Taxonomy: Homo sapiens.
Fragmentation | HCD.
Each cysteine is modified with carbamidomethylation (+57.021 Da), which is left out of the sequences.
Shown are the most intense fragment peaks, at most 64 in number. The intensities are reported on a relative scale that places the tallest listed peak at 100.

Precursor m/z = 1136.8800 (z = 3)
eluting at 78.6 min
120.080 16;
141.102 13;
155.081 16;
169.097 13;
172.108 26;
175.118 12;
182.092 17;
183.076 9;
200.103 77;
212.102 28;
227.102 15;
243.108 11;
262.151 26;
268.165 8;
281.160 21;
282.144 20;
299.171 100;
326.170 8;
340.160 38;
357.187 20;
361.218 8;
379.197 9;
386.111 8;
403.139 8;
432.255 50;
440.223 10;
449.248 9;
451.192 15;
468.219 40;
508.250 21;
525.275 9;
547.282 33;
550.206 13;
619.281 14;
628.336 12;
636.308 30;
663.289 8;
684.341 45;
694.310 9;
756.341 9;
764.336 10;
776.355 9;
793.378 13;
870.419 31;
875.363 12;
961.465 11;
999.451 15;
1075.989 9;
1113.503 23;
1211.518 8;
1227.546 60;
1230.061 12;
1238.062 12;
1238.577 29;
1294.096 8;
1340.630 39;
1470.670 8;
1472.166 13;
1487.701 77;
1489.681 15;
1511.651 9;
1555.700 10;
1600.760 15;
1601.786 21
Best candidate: QAVPAPNQQPEVFCNQIFINNEWHDAVSR [confident]
Precursor error: +2.2 ppm; From protein: Aldehyde dehydrogenase, mitochondrial (ALDH2, P05091); Position in protein: 23-51; Order not fixed by the main ion series: Q1-A2, P4-I17, N21-E22
Explained peaks: 120.080 (imm F), 141.102 (PA-CO internal), 169.097 (PA internal), 172.108 (a2+), 175.118 (y1+), 182.092 (b2-H2O+), 183.076 (b2-NH3+), 200.103 (b2+), 212.102 (PN internal), 227.102 (PE internal), 243.108 (NQ internal), 262.151 (y2+), 268.165 (AVP internal), 281.160 (b3-H2O+), 282.144 (b3-NH3+), 299.171 (b3+), 326.170 (PEV internal), 340.160 (PNQ internal), 361.218 (y3+), 379.197 (b4-NH3+), 403.139 (CNQ internal), 432.255 (y4+), 449.248 (b5-H2O+), 468.219 (PNQQ internal), 508.250 (PAPNQ internal), 547.282 (y5+), 550.206 (FCNQ internal), 636.308 (PAPNQQ internal), 684.341 (y6+), 694.310 (PNQQPE internal), 870.419 (y7+), 1113.503 (y9+), 1227.546 (y10+), 1340.630 (y11+), 1470.670 (y12-NH3+), 1487.701 (y12+)